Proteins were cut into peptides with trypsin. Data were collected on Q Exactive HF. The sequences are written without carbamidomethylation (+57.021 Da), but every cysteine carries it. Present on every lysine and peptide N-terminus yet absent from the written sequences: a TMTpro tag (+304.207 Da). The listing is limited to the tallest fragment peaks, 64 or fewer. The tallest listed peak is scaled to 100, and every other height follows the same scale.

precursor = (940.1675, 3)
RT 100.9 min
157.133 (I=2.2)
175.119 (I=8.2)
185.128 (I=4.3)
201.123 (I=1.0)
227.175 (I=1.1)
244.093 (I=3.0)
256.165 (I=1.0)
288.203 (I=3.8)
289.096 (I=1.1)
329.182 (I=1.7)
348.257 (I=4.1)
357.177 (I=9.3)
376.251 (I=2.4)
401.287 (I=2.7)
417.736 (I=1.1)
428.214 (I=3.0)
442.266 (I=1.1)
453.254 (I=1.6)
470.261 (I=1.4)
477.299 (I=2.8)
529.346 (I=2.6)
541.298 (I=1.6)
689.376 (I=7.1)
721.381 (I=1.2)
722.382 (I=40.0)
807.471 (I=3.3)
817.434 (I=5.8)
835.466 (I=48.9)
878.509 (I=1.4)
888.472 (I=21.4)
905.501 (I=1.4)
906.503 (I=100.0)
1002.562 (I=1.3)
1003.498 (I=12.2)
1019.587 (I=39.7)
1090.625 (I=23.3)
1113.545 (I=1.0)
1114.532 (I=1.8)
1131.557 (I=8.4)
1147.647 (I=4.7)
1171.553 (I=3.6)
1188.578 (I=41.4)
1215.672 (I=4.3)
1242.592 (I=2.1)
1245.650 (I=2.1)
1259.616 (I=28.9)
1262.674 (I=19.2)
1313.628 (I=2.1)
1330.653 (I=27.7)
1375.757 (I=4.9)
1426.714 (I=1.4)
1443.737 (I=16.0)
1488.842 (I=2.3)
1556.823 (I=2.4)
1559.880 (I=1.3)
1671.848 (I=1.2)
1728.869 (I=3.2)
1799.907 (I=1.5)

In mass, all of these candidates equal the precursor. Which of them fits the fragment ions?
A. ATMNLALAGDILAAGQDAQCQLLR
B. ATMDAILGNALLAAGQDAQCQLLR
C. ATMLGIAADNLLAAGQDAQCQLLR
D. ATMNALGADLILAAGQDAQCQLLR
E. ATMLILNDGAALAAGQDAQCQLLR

Choice A, ATMNLALAGDILAAGQDAQCQLLR. For the b and y ions, the match counts are 29 for A, 21 for B, 21 for C, 23 for D and 19 for E.

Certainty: 99%
Peak identities:
157.133 → internal LA-CO
175.119 → y1+
185.128 → internal LA
227.175 → internal IL
244.093 → internal QD
256.165 → internal ALA
288.203 → y2+
289.096 → internal QC
348.257 → a1+
357.177 → internal LAGD
376.251 → b1+
401.287 → y3+
477.299 → b2+
529.346 → y4+
689.376 → y5+
722.382 → b4+
807.471 → a5+
817.434 → y6+
835.466 → b5+
878.509 → a6+
888.472 → y7+
906.503 → b6+
1002.562 → b7-NH3+
1003.498 → y8+
1019.587 → b7+
1090.625 → b8+
1113.545 → y9-H2O+
1114.532 → y9-NH3+
1131.557 → y9+
1147.647 → b9+
1171.553 → y10-NH3+
1188.578 → y10+
1242.592 → y11-NH3+
1245.650 → b10-NH3+
1259.616 → y11+
1262.674 → b10+
1313.628 → y12-NH3+
1330.653 → y12+
1375.757 → b11+
1426.714 → y13-NH3+
1443.737 → y13+
1488.842 → b12+
1556.823 → y14+
1559.880 → b13+
1671.848 → y15+
1728.869 → y16+
1799.907 → y17+